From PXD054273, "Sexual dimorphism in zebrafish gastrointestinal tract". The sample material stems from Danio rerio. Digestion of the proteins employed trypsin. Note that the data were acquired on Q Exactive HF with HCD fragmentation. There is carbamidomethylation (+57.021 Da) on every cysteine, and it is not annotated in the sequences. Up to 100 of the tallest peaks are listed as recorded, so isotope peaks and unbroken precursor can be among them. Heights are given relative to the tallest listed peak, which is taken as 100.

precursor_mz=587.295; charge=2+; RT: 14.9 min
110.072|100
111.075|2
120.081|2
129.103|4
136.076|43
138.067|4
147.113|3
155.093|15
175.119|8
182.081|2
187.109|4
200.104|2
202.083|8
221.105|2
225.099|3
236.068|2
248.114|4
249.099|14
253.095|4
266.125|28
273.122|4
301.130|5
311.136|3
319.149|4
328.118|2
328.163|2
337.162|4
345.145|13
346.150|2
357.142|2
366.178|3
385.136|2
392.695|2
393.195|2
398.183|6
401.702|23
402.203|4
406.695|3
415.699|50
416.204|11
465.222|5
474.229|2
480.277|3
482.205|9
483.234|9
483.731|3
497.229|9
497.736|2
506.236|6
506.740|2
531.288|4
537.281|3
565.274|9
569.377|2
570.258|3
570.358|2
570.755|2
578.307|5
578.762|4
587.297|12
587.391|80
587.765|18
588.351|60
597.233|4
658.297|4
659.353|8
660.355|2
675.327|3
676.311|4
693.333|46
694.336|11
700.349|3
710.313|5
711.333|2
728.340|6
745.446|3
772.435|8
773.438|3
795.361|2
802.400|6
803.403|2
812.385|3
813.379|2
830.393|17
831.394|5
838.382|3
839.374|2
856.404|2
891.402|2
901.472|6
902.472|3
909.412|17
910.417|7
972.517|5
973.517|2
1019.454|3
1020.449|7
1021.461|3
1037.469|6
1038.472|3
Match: SNAEIQEINR
P(correct): 90%
Mods: none; Formula: C47H80N16O19; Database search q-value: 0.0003; Protein's organism: Danio rerio
Ions assigned:
175.119: y1
202.083: b2
273.122: b3
385.136: b4-NH3
497.229: b5-H2O
531.288: y4
587.297: parent++
659.353: y5
660.355: y5 M+1
772.435: y6
773.438: y6 M+1
901.472: y7
902.472: y7 M+1
972.517: y8
973.517: y8 M+1